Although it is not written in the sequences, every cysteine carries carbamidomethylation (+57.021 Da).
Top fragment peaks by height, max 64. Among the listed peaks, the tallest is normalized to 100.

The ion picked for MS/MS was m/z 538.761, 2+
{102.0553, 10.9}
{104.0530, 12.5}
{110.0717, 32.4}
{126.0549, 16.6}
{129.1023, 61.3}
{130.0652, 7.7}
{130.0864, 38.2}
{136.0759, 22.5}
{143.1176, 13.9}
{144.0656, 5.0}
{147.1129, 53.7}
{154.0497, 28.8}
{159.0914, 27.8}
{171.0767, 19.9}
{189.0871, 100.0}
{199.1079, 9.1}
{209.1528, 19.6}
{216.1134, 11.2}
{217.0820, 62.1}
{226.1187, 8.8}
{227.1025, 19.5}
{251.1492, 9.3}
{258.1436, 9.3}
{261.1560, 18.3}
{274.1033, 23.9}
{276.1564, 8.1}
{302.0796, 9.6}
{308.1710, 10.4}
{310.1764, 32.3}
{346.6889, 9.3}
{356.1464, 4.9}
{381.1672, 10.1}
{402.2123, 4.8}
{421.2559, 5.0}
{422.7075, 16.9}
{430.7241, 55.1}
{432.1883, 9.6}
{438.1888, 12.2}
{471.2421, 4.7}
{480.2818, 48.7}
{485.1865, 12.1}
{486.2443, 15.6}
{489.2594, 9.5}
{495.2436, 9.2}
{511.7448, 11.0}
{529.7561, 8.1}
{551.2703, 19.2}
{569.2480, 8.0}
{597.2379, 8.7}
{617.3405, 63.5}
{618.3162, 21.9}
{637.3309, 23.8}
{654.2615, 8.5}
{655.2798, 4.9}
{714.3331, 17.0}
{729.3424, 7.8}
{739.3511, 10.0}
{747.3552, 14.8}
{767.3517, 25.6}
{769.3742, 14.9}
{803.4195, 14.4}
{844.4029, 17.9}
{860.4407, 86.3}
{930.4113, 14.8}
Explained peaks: {"147.11": "y_1", "310.18": "y_2", "480.28": "y_4", "617.34": "y_5", "803.42": "y_6", "402.21": "y_6^2+", "860.44": "y_7", "430.72": "y_7^2+", "495.24": "y_8^2+", "217.08": "b_2", "274.10": "b_3", "597.24": "b_5", "654.26": "b_6", "767.35": "b_7", "930.41": "b_8", "129.10": "y_1-H2O", "130.09": "y_1-NH3", "486.24": "y_8-H2O^2+", "189.09": "a_2", "569.25": "a_5", "739.35": "a_7", "529.76": "parent-H2O^2+", "308.17": "int(HGL)", "381.17": "int(GWH)", "438.19": "int(GWHG)", "102.06": "imm E", "110.07": "imm H", "136.08": "imm Y", "159.09": "imm W"}
Peptide: SEGWHGLYK (prob. 0.99)
Explained intensity: 66%; Bonds covered: 8 of 8; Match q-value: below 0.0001; Order taken from the database: none
Probable co-eluting peptide: GIIHSEMPEEEVNK (3+), giving y_2 261.16, b_4 421.26, b_6 637.33, y_6 747.36, y_7 844.40

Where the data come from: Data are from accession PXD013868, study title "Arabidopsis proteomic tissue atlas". The analysed material came from Arabidopsis thaliana. Conditions of this sample: strain: Columbia-0; genotype: wild type. Enzyme used for proteolysis: trypsin. The fragmentation method was HCD, and the measurements were made on Q Exactive HF.